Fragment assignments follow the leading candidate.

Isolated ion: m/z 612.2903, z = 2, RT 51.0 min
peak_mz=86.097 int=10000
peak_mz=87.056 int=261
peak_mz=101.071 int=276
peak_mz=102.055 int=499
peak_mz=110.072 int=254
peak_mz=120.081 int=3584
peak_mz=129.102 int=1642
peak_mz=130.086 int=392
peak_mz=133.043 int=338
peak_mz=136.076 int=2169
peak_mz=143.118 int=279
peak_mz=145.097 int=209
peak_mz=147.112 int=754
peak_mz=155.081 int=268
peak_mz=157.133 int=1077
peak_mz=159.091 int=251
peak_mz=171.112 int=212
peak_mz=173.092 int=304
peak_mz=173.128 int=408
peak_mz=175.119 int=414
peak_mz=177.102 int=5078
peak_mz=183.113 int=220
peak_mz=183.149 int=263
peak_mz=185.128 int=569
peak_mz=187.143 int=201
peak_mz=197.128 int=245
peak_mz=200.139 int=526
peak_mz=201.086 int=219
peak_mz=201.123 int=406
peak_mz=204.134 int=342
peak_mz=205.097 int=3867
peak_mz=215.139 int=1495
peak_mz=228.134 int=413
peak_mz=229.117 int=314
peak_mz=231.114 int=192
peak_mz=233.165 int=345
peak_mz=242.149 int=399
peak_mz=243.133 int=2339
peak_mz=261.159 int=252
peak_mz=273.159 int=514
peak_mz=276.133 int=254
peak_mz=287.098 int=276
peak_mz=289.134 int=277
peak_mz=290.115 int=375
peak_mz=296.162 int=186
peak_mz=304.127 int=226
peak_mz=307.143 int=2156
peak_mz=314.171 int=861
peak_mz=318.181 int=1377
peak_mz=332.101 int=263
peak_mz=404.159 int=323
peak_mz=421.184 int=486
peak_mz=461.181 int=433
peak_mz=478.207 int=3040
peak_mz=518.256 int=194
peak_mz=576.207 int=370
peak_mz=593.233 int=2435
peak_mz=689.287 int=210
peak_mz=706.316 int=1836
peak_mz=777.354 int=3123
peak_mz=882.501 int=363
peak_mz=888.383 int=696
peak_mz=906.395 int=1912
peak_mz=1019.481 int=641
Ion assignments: 147.112 [y(1)]; 307.143 [y(2)]; 421.184 [y(3)]; 478.207 [y(4)]; 593.233 [y(5)]; 706.316 [y(6)]; 777.354 [y(7)]; 906.395 [y(8)]; 1019.481 [y(9)]; 205.097 [b(2)]; 318.181 [b(3)]; 518.256 [b(5)]; 129.102 [y(1)-H2O]; 130.086 [y(1)-NH3]; 289.134 [y(2)-H2O]; 290.115 [y(2)-NH3]; 404.159 [y(3)-NH3]; 461.181 [y(4)-NH3]; 576.207 [y(5)-NH3]; 689.287 [y(6)-NH3]; 888.383 [y(8)-H2O]; 177.102 [a(2)]; 157.133 [int(AL-CO)]; 173.092 [int(EA-CO)]; 185.128 [int(AL)]; 201.086 [int(EA)]; 201.123 [int(LD-CO)]; 215.139 [int(LE-CO)]; 229.117 [int(LD)]; 233.165 [int(FL-CO)]; 243.133 [int(LE)]; 261.159 [int(FL)]; 287.098 [int(DGN)]; 296.162 [int(LEA-H2O)]; 314.171 [int(LEA)]; 332.101 [int(GNC[Carbamidomethyl])]; 86.097 [immonium L/I]; 87.056 [immonium N]; 102.055 [immonium E]; 120.081 [immonium F]; 133.043 [immonium C(cam)]
Sequence: GFLEALDGNC[Carbamidomethyl]K
ID confidence: very strong, 99%
Lower-ranked matches: none
Elemental formula: C52H82N14O18S | Calculated mass: 1222.5652 Da | Cleavages seen: 9 of 10 | From protein: Porphobilinogen deaminase, chloroplastic (PTTT1_LOCUS54484, A0A8J9TGU4) | Protein's organism: Phaeodactylum tricornutum

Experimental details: Origin (species): Phaeodactylum tricornutum. Recorded for this sample: material: cells. The proteins were cleaved with trypsin. The mass spectrometer was Q Exactive Plus.